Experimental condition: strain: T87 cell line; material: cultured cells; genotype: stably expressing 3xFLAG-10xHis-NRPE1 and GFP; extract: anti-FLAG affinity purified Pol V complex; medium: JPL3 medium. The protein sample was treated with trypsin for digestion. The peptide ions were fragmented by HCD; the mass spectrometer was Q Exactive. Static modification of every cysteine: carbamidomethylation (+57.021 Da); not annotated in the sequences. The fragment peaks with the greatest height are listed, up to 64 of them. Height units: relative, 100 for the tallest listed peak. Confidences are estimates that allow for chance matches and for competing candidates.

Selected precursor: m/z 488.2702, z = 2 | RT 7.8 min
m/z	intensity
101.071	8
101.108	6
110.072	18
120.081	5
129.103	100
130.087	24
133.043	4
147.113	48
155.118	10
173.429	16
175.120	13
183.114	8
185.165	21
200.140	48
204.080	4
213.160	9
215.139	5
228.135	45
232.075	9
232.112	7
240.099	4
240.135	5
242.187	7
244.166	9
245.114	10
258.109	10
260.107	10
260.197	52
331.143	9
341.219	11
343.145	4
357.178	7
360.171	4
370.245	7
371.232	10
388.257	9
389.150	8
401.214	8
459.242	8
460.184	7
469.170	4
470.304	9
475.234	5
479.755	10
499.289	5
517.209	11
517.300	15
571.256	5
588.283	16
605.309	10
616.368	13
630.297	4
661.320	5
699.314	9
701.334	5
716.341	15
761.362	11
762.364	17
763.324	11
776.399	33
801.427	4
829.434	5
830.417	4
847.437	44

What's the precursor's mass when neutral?
974.526 Da. Working: subtract the proton mass 1.00728 from the m/z, then multiply by 2.

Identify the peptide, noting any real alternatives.
1. KACVEQLK (very strong, 99%)

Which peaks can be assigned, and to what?
* 101.071 = immonium Q
* 101.108 = a1
* 129.103 = y1-18
* 130.087 = y1-17
* 133.043 = immonium C(cam)
* 147.113 = y1
* 183.114 = b2-17
* 200.140 = b2
* 204.080 = internal AC-28
* 232.075 = internal AC
* 232.112 = internal CV-28
* 240.099 = internal EQ-18
* 242.187 = y2-18
* 258.109 = internal EQ
* 260.107 = internal CV
* 260.197 = y2
* 331.143 = internal ACV
* 343.145 = b3-17
* 357.178 = internal VEQ
* 360.171 = b3
* 370.245 = y3-18
* 371.232 = y3-17
* 388.257 = y3
* 389.150 = internal CVE
* 459.242 = b4
* 460.184 = internal ACVE
* 479.755 = parent-17(2+)
* 499.289 = y4-18
* 517.209 = internal CVEQ
* 517.300 = y4
* 571.256 = b5-17
* 588.283 = b5
* 616.368 = y5
* 699.314 = b6-17
* 716.341 = b6
* 776.399 = y6
* 801.427 = a7
* 829.434 = b7
* 830.417 = y7-17
* 847.437 = y7

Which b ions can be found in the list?
b2, b3, b4, b5, b6 and b7.